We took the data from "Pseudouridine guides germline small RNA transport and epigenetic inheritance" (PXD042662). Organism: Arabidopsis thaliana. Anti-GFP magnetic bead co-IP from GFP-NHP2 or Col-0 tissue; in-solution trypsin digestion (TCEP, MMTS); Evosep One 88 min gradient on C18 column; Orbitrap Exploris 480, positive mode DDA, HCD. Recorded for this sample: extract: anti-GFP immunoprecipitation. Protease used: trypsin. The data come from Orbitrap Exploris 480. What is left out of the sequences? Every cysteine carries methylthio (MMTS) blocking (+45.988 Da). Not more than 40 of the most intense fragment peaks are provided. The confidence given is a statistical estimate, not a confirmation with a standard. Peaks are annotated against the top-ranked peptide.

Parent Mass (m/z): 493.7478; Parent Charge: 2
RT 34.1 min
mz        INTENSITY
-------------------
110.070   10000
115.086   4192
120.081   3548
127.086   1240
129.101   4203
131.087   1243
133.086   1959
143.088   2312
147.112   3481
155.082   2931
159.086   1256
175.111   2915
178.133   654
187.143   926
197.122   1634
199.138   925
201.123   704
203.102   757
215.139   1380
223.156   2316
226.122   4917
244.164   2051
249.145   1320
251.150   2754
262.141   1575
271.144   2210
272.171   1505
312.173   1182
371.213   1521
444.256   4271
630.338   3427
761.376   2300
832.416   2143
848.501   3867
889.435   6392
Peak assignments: 444.256: y_4, 630.338: y_5 +W, 761.376: y_6 +M, 832.416: y_7 +A, 889.435: y_8 +G, 155.082: b_2 +PG, 226.122: b_3 +A, 127.086: a_2
Top hit: PGAMWPTAR
Estimated confidence: 99%
PTMs: none; Formula: C44H67N13O11S; Calculated mass: 985.4804 Da; Mass error: +0.7 ppm; Explained intensity: 31%; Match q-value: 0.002; Stretches of unproven order: P6-R9